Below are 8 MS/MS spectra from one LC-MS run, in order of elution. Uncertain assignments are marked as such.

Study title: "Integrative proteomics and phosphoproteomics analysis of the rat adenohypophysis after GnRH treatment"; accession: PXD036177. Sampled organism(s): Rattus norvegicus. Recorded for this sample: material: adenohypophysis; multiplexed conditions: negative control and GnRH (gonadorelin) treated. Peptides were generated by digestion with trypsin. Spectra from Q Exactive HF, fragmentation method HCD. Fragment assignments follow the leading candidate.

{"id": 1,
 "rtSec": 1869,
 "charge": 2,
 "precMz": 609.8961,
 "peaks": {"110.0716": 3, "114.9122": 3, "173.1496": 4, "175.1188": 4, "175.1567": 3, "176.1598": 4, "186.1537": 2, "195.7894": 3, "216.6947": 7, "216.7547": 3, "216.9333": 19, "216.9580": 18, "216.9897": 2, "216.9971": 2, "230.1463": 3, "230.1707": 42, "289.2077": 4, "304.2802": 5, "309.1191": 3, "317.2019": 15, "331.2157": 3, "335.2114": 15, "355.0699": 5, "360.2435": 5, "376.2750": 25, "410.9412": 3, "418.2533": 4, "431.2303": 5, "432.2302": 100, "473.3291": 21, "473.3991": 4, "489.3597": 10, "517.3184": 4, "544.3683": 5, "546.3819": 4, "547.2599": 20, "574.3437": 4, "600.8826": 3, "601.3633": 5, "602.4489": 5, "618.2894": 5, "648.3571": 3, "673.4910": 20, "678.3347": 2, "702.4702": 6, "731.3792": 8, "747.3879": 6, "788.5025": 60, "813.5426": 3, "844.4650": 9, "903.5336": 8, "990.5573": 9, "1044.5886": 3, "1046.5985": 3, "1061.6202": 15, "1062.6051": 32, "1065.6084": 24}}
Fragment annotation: 376.2750 y(1) +K[TMT6plex], 489.3597 y(2) +L, 546.3819 y(3) +G, 702.4702 y(5) +GV, 331.2157 b(1) +[TMT6plex]-T, 418.2533 b(2) +S, 517.3184 b(3) +V, 574.3437 b(4) +G, 600.8826 precursor-H2O^2+, 230.1707 intact tag
Candidates, best first:
- [TMT6plex]-TSVGVGLK[TMT6plex] [90%]
Molecular formula: C49[13C]8H101N11[15N]2O15
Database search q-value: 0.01
Protein match: Agrin (Agrn, P25304)
Protein positions: 1401-1408
Protein's organism: Rattus norvegicus

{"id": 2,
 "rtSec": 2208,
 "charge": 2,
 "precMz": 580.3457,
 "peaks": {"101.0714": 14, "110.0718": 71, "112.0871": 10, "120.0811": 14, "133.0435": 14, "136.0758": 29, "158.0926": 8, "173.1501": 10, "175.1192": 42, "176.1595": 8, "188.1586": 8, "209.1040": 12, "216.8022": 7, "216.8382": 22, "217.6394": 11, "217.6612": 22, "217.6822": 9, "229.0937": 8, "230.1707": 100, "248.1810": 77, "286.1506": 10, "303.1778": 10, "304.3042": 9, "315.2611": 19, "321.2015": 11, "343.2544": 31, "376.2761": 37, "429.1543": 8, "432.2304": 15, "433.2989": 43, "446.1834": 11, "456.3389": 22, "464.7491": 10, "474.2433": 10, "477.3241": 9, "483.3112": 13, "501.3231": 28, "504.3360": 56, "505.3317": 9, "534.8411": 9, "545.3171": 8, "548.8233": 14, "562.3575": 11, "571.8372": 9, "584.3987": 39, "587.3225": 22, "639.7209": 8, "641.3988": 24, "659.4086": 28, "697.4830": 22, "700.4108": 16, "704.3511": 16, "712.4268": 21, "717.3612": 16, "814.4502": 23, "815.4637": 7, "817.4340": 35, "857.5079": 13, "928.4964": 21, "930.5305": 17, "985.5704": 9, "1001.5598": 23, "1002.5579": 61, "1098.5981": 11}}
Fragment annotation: 175.1192 y(1) +R, 303.1778 y(2) +Q, 704.3511 y(5) +QLC[Carbamidomethyl], 817.4340 y(6) +L, 343.2544 b(1) +[TMT6plex]-L, 456.3389 b(2) +L, 584.3987 b(3) +Q, 697.4830 b(4) +L, 857.5079 b(5) +C[Carbamidomethyl], 985.5704 b(6) +Q, 158.0926 y(1)-NH3, 286.1506 y(2)-NH3, 446.1834 y(3)-NH3, 315.2611 a(1), 571.8372 precursor-NH3^2+, 101.0714 imm(Q), 112.0871 imm(R-NH3), 133.0435 imm(C(cam)), 230.1707 intact tag
Candidates, best first:
- [TMT6plex]-LLQLC[Carbamidomethyl]QR [90%]
- [TMT6plex]-LLQIC[Carbamidomethyl]QR [10%]
Leucine and isoleucine cannot be told apart here.
Molecular formula: C47[13C]4H91N14[15N]O13S
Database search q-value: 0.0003

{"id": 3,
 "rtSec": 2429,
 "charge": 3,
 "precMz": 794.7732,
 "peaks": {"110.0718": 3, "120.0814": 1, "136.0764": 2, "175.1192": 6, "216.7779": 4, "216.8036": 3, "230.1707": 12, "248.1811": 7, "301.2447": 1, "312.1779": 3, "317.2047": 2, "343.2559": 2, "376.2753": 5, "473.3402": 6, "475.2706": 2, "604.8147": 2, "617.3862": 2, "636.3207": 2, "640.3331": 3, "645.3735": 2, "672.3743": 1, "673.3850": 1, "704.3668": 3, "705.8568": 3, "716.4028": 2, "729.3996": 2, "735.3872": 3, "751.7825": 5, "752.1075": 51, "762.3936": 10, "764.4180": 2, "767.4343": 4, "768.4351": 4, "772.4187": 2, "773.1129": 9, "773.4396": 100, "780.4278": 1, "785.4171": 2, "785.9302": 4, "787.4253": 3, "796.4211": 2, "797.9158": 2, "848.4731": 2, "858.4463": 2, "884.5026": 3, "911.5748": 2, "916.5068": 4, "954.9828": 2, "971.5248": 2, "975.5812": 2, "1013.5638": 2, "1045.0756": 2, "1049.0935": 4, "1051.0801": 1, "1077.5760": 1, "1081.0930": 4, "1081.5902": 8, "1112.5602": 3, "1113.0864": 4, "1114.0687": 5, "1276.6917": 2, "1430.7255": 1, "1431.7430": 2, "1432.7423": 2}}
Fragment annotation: 376.2753 y(1) +K[TMT6plex], 975.5812 y(6), 317.2047 b(1) +[TMT6plex]-S, 475.2706 b(3) +GT, 645.3735 b(5) +GI, 716.4028 b(6) +A, 704.3668 b(12)^2+, 911.5748 y(6)-CH4SO, 773.4396 precursor-CH4SO^3+, 230.1707 intact tag
Candidates, best first:
- [TMT6plex]-SGTGIAAM[Oxidation]SVMRPELIM[Oxidation]K[TMT6plex] [45%]
- [TMT6plex]-SGTGIAAMSVM[Oxidation]RPELIM[Oxidation]K[TMT6plex] [45%]
Localization is not certain.
Protein match: V-type proton ATPase 16 kDa proteolipid subunit c (Atp6v0c, P63081)
Protein positions: 37-54
Protein's organism: Rattus norvegicus

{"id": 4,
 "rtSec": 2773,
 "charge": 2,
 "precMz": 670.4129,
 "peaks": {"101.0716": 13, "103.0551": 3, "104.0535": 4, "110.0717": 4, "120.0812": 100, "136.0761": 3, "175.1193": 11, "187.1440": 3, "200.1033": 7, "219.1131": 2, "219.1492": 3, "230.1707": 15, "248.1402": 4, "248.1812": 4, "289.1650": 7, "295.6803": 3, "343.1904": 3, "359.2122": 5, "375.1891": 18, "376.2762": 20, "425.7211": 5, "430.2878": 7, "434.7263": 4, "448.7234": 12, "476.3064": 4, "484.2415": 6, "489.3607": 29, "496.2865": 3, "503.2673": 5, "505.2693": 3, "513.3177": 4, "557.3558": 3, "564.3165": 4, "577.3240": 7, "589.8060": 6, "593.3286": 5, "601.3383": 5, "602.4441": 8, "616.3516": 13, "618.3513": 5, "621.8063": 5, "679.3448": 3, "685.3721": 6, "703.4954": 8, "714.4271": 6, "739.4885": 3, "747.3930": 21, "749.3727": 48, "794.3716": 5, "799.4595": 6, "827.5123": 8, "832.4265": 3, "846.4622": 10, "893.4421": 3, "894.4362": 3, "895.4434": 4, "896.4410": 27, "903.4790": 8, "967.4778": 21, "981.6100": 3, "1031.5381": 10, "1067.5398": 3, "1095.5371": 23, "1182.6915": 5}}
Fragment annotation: 175.1193 y(1) +R, 513.3177 y(4) +PLQ, 739.4885 y(6) +II, 981.6100 y(8) +LE, 359.2122 b(1) +[TMT6plex]-E, 601.3383 b(3) +LE, 714.4271 b(4) +I, 827.5123 b(5) +I, 496.2865 y(4)-NH3, 101.0716 imm(Q), 230.1707 intact tag
Candidates, best first:
- [TMT6plex]-ELEIIPLQR [90%]
Molecular formula: C58[13C]4H107N14[15N]O17
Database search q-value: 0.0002
Protein match: Inositol monophosphatase 1 (Impa1, P97697)
Protein positions: 265-273
Protein's organism: Rattus norvegicus
Likely co-fragmented peptide: [TMT6plex]-DASLMVTNDGATILK[TMT6plex], 3+, precursor 669.71. Ions: 376.2762 y(1), 489.3607 y(2), 503.2673 b(3), 602.4441 y(3), 616.3516 b(4), 703.4954 y(4), 747.3930 b(5), 846.4622 b(6)

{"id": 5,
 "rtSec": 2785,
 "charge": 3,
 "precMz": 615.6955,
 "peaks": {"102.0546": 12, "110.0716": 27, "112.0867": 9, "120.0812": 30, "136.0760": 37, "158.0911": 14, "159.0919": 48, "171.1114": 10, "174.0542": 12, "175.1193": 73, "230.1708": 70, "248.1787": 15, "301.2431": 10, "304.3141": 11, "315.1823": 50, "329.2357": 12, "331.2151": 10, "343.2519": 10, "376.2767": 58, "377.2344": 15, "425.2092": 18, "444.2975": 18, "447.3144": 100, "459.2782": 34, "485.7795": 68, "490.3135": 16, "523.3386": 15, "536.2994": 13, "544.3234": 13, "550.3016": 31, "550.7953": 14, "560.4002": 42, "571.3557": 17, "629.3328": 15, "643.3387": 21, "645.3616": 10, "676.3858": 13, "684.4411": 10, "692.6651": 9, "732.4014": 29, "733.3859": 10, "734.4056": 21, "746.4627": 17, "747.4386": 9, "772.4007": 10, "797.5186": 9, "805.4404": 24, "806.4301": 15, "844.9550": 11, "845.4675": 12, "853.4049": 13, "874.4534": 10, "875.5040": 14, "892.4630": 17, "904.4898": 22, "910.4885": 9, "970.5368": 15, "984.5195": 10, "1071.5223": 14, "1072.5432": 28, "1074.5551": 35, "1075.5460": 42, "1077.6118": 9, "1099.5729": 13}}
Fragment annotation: 376.2767 y(1) +K[TMT6plex], 447.3144 y(2) +A, 560.4002 y(3) +I, 746.4627 y(4) +W, 875.5040 y(5) +E, 315.1823 b(3)^2+ +[TMT6plex]-RQD, 970.5368 b(6) +LID, 485.7795 b(6)^2+, 1099.5729 b(7) +E, 550.3016 b(7)^2+, 643.3387 b(8)^2+ +W, 102.0546 imm(E), 112.0867 imm(R-NH3), 159.0919 imm(W), 230.1708 intact tag
Candidates, best first:
- [TMT6plex]-RQDLIDEWIAK[TMT6plex] [99%]
Molecular formula: C78[13C]8H139N19[15N]2O23
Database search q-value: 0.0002

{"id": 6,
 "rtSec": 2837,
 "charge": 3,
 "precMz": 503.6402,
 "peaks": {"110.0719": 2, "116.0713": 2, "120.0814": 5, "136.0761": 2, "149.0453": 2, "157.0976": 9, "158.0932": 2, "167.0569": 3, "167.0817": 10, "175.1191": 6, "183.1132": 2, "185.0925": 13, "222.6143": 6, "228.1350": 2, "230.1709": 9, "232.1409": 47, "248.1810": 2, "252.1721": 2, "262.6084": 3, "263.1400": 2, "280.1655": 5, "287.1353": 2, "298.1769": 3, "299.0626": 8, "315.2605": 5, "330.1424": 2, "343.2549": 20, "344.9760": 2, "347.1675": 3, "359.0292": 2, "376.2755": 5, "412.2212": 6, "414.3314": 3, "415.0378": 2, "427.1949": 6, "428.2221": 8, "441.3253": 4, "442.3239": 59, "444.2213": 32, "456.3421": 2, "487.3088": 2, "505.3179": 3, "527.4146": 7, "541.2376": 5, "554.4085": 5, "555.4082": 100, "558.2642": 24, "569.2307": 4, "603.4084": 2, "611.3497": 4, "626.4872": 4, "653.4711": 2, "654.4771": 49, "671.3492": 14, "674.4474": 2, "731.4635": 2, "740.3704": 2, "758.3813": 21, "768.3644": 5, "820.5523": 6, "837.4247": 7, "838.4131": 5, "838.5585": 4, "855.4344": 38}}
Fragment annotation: 175.1191 y(1) +R, 232.1409 y(2) +G, 347.1675 y(3) +D, 444.2213 y(4) +P, 222.6143 y(4)^2+, 558.2642 y(5) +N, 671.3492 y(6) +L, 758.3813 y(7) +S, 855.4344 y(8) +P, 428.2221 y(8)^2+, 343.2549 b(1) +[TMT6plex]-I, 442.3239 b(2) +V, 555.4082 b(3) +I, 654.4771 b(4) +V, 838.5585 b(6) +PS, 158.0932 y(1)-NH3, 330.1424 y(3)-NH3, 427.1949 y(4)-NH3, 541.2376 y(5)-NH3, 740.3704 y(7)-H2O, 837.4247 y(8)-H2O, 838.4131 y(8)-NH3, 820.5523 b(6)-H2O, 315.2605 a(1), 414.3314 a(2), 527.4146 a(3), 157.0976 PS-CO internal, 167.0817 PS-H2O internal, 185.0925 PS internal, 228.1350 LN internal, 280.1655 PSL-H2O internal, 298.1769 PSL internal, 412.2212 PSLN internal, 230.1709 intact tag
Candidates, best first:
- [TMT6plex]-IVIVPSLNPDGR [99%]
Molecular formula: C65[13C]4H118N17[15N]O19
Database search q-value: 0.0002
Protein match: Carboxypeptidase D (Cpd, Q9JHW1)
Protein positions: 1028-1039
Protein's organism: Rattus norvegicus

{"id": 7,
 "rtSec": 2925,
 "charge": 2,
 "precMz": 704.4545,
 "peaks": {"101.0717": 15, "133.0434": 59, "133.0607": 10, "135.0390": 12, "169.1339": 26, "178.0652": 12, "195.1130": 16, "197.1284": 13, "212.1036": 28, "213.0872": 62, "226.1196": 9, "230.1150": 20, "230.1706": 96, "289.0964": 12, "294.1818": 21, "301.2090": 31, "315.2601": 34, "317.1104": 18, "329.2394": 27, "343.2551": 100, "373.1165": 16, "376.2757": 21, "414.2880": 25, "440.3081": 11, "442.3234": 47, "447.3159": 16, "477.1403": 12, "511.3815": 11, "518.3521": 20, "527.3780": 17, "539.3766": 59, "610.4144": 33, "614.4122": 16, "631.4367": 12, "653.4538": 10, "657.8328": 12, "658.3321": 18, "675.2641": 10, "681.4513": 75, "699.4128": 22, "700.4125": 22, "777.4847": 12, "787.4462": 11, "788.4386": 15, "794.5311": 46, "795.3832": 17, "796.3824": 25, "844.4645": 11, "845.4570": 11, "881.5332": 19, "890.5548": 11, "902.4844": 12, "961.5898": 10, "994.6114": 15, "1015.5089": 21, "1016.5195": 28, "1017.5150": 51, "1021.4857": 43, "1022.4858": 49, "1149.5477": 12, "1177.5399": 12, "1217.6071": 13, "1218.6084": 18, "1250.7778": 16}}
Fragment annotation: 376.2757 y(1) +K[TMT6plex], 447.3159 y(2) +A, 518.3521 y(3) +A, 631.4367 y(4) +L, 881.5332 y(6) +SY, 994.6114 y(7) +L, 301.2090 b(1) +[TMT6plex]-A, 414.2880 b(2) +I, 527.3780 b(3) +L, 614.4122 b(4) +S, 777.4847 b(5) +Y, 890.5548 b(6) +L, 961.5898 b(7) +A, 230.1706 intact tag
Candidates, best first:
- [TMT6plex]-AILSYLAAK[TMT6plex] [90%]
Molecular formula: C61[13C]8H116N12[15N]2O16
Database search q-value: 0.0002
Likely co-fragmented peptide: [TMT6plex]-VLPAALPPVPQPVC[Carbamidomethyl]TYR, 3+, precursor 703.07. Ions: 442.3234 b(2), 539.3766 b(3), 610.4144 b(4), 681.4513 b(5), 795.3832 y(6)

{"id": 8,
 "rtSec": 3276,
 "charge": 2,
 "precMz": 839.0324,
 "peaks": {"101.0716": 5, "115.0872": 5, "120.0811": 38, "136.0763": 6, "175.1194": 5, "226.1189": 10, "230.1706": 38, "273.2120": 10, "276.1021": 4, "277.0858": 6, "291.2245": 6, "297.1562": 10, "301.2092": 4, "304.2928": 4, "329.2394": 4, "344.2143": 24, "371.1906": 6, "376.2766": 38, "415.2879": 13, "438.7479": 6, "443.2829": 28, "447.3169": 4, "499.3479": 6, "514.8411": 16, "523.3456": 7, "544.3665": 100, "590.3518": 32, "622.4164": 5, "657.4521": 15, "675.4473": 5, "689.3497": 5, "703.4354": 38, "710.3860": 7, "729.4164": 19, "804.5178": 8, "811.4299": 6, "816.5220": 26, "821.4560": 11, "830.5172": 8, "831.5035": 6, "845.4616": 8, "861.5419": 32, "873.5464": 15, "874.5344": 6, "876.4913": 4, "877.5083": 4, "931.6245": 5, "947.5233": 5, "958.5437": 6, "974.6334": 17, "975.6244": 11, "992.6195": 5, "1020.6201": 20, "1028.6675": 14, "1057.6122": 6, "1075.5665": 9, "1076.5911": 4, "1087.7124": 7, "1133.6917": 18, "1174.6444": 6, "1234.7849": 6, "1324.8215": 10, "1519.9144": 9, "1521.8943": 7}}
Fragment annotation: 376.2766 y(1) +K[TMT6plex], 447.3169 y(2) +A, 544.3665 y(3) +P, 657.4521 y(4) +I, 804.5178 y(5) +F, 861.5419 y(6) +G, 974.6334 y(7) +L, 1087.7124 y(8) +L, 1234.7849 y(9) +F, 344.2143 b(1) +[TMT6plex]-N, 443.2829 b(2) +V, 590.3518 b(3) +F, 703.4354 b(4) +L, 816.5220 b(5) +L, 873.5464 b(6) +G, 1020.6201 b(7) +F, 1133.6917 b(8) +I, 415.2879 a(2), 992.6195 a(7), 830.5172 precursor-NH3^2+, 120.0811 imm(F), 230.1706 intact tag
Candidates, best first:
- [TMT6plex]-NVFLLGFIPAK[TMT6plex] [99%]
Molecular formula: C77[13C]8H135N15[15N]2O17
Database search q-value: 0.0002
Protein match: Regulator of nonsense transcripts 1 (Upf1, A0A0U1RS25)
Protein positions: 185-195
Protein's organism: Rattus norvegicus